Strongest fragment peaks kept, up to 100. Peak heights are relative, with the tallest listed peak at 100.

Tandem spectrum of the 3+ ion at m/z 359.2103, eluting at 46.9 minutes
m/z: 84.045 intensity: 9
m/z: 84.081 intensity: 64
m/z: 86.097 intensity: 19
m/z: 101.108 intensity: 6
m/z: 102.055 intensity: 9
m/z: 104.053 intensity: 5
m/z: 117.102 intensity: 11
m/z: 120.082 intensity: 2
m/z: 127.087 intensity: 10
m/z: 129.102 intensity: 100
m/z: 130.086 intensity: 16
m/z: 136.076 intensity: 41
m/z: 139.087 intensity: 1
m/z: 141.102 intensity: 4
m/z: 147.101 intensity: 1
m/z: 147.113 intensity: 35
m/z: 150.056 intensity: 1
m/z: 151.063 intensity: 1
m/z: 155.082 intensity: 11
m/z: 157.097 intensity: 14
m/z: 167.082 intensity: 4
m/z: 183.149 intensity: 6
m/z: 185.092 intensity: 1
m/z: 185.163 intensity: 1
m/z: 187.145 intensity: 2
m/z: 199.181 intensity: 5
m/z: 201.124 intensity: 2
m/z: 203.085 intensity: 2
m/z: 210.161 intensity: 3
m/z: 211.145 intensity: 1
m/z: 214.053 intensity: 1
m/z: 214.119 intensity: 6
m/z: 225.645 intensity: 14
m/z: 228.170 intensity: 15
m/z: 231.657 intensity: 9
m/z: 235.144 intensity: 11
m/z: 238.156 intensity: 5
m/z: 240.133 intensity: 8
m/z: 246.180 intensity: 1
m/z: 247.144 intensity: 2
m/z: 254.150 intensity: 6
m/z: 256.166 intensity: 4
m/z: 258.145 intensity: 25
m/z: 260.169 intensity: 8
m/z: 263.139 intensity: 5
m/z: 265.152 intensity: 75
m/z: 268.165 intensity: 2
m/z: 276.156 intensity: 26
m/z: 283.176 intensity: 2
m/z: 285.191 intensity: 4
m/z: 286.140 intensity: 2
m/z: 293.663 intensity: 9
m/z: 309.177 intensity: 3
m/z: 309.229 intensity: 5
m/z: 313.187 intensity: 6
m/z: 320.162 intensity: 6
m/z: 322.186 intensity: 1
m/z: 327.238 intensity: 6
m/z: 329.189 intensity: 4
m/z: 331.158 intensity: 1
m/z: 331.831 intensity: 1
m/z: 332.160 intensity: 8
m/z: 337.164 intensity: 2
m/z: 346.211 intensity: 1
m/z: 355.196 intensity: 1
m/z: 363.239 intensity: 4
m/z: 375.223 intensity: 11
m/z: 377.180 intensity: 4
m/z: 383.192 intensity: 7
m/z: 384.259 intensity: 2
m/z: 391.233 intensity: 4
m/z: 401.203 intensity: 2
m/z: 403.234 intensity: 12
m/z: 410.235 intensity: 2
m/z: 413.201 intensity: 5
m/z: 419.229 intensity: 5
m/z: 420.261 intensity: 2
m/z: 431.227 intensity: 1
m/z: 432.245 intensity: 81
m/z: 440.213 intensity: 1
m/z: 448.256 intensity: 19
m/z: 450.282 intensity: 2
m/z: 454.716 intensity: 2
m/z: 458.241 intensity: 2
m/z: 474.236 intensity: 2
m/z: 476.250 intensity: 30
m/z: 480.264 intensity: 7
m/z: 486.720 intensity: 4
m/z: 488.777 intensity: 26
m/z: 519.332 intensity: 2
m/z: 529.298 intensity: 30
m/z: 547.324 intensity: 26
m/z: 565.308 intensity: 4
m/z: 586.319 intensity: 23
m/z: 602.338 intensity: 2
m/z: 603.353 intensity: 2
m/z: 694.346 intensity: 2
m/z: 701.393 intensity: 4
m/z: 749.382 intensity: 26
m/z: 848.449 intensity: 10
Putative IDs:
- VKVYGPGVEK (confidence 0.99)
Modifications: none
Molecular formula: C50H82N12O14
Monoisotopic mass: 1074.6073 Da
Share of listed intensity explained: 75%
Bonds covered: 9 of 9
Organism: Homo sapiens
Ion assignments: y1 at 147.113, y2 at 276.156, y3 at 375.223, y4 at 432.245, y5 at 529.298, y5++ at 265.152, y6 at 586.319, y6++ at 293.663, y7 at 749.382, y8 at 848.449, y9++ at 488.777, b2 at 228.170, b3 at 327.238, b5 at 547.324, b7 at 701.393, y1-H2O at 129.102, y1-NH3 at 130.086, y2-H2O at 258.145, y9-NH3++ at 480.264, b2-H2O at 210.161, b2-NH3 at 211.145, b3-H2O at 309.229, a5 at 519.332, internal-GP-CO at 127.087, internal-GP at 155.082, internal-GV at 157.097, internal-VY-CO at 235.144, internal-PGV at 254.150, internal-VY at 263.139, internal-GVE at 286.140, internal-VYG at 320.162, internal-PGVE at 383.192, internal-KVY at 391.233, internal-KVYG at 448.256, E-H2O immonium at 84.045, K-NH3 immonium at 84.081, K immonium at 101.108, E immonium at 102.055, Y immonium at 136.076

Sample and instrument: This one is from Homo sapiens. Recorded for this sample: material: glioblastoma cell line cells. The data were collected using HCD fragmentation.